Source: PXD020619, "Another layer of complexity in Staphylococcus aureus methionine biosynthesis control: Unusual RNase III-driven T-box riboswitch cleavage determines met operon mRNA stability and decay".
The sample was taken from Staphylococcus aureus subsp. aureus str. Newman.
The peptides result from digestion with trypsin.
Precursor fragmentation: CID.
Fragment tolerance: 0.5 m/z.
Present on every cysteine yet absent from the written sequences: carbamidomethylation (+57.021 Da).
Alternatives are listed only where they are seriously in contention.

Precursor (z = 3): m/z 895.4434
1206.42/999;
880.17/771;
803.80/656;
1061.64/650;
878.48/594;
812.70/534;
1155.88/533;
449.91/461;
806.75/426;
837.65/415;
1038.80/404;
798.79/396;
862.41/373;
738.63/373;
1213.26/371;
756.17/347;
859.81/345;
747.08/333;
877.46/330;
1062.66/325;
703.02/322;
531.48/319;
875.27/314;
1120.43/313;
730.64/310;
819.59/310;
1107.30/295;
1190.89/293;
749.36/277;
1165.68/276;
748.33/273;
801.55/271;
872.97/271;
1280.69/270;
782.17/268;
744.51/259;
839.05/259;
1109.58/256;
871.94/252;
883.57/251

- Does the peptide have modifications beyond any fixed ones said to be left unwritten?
  No modification to report.

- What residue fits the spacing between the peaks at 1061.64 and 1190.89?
  The gap is 129.25, which matches glutamate (E), residue mass 129.04.

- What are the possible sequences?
  ICTAYELDGKEITEYPANLDQLK
Chance of being right: 0.99

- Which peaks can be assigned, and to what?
  531.48 = y9^2, 703.02 = y12^2, 730.64 = y6, 738.63 = b6, 801.55 = y7, 812.70 = b14^2, 1038.80 = y18^2, 1061.64 = y9, 1062.66 = y9 13C, 1120.43 = y19^2, 1155.88 = y20^2, 1190.89 = y10, 1206.42 = y21^2, 1213.26 = b21^2, 1280.69 = b11

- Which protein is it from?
  Adenylosuccinate synthetase (purA, P65884), residues 342 to 364.